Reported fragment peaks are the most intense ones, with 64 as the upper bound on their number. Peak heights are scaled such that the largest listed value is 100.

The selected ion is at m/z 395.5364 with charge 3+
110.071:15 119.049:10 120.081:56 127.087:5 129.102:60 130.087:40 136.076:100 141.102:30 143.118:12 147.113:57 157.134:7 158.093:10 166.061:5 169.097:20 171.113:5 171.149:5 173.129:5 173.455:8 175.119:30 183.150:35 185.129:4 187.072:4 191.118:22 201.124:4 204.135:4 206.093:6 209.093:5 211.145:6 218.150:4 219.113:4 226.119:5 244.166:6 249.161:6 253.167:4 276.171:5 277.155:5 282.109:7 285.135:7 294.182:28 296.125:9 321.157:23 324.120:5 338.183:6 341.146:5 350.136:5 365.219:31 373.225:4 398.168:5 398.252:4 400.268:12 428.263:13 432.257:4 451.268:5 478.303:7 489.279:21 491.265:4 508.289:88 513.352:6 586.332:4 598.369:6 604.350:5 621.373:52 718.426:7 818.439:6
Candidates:
* NDKGEYIAFK, 90%
Elemental formula: C54H81N13O17
Error: +0.0 ppm
Intensity explained: 41%
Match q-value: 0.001
Protein: Glycine--tRNA ligase beta subunit (glyS, Q8RH44)
Order not shown by the fragments: N1-Y6
Explained peaks: 120.081 [immonium F], 129.102 [y1-H2O], 130.087 [y1-NH3], 136.076 [immonium Y], 147.113 [y1], 276.171 [y2-H2O], 277.155 [y2-NH3], 294.182 [y2], 341.146 [b3-NH3], 350.136 [internal GEY], 365.219 [y3], 398.168 [b4-NH3], 478.303 [y4]

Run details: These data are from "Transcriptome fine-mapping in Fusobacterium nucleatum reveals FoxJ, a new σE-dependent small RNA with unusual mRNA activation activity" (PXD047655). The sample under study is from Fusobacterium nucleatum subsp. nucleatum ATCC 23726. Sample details: strain: ATCC 23726; material: cells; genome: NZ_CP028109.1. Proteins were subjected to digestion with trypsin. Setup: Orbitrap Fusion, HCD.